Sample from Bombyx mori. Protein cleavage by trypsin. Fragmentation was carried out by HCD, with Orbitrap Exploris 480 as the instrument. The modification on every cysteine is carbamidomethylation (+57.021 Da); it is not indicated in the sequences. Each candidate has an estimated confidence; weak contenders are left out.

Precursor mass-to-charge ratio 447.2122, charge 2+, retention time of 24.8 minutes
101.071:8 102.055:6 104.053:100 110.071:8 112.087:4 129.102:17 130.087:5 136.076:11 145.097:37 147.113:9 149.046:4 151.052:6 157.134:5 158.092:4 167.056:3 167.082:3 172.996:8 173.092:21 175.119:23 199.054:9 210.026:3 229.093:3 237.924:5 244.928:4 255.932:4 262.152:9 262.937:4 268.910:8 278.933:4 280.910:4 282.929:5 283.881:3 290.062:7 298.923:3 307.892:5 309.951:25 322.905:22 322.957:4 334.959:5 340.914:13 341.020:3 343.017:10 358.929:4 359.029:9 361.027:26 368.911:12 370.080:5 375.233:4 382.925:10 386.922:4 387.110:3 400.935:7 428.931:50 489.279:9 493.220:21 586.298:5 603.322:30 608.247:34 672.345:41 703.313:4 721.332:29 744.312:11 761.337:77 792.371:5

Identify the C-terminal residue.
Arginine, R.

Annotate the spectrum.
y1: 175.119
y4: 493.220
y5: 608.247
y6: 721.332
y7: 792.371
b2: 173.092
y1-NH3: 158.092
a2: 145.097
Imm-R-NH3: 112.087

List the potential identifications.
1) TAIDSCAR [firm]

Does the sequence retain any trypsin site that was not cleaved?
None.

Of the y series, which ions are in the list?
y1, y4, y5, y6 and y7.

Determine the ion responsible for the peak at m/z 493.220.
The ion y4 accounts for m/z 493.220: the last 4 residues (SCAR), charge 1+.

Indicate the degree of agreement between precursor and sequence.
Expected m/z 447.2109; deviation +2.9 ppm.